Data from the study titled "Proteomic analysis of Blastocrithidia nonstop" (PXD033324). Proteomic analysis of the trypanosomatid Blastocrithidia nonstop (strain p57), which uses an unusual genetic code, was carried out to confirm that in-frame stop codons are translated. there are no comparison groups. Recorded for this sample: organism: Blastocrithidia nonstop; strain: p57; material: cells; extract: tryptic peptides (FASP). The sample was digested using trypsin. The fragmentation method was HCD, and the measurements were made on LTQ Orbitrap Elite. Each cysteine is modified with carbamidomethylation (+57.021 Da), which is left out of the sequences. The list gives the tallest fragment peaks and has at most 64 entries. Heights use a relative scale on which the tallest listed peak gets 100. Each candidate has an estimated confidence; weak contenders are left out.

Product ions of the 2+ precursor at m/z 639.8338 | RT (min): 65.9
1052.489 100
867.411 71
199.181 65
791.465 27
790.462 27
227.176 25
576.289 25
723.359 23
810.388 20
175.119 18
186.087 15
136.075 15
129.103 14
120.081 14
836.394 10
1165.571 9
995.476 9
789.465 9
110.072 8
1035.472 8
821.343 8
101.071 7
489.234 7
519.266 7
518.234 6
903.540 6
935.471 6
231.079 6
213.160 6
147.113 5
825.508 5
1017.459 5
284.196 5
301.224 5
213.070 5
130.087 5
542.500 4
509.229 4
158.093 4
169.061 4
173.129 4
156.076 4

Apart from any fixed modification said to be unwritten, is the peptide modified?
None to report.

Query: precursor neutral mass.
1277.653 Da, calculated as (m/z − 1.00728) × 2.

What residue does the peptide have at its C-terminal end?
The residue is arginine (R).

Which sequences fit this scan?
LLGQGSFGSAWR (99%)

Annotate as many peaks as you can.
175.119 is y1, 519.266 is y4, 576.289 is y5, 723.359 is y6, 810.388 is y7, 867.411 is y8, 995.476 is y9, 1052.489 is y10, 1165.571 is y11, 227.176 is b2, 284.196 is b3, 158.093 is y1-NH3, 489.234 is y9-H2O^2, 1035.472 is y10-NH3, 518.234 is y10-NH3^2, 199.181 is a2, 186.087 is internal-GQ, 101.071 is Q immonium, 120.081 is F immonium

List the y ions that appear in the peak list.
y1, y4, y5, y6, y7, y8, y9, y10 and y11.

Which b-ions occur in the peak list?
b2 and b3.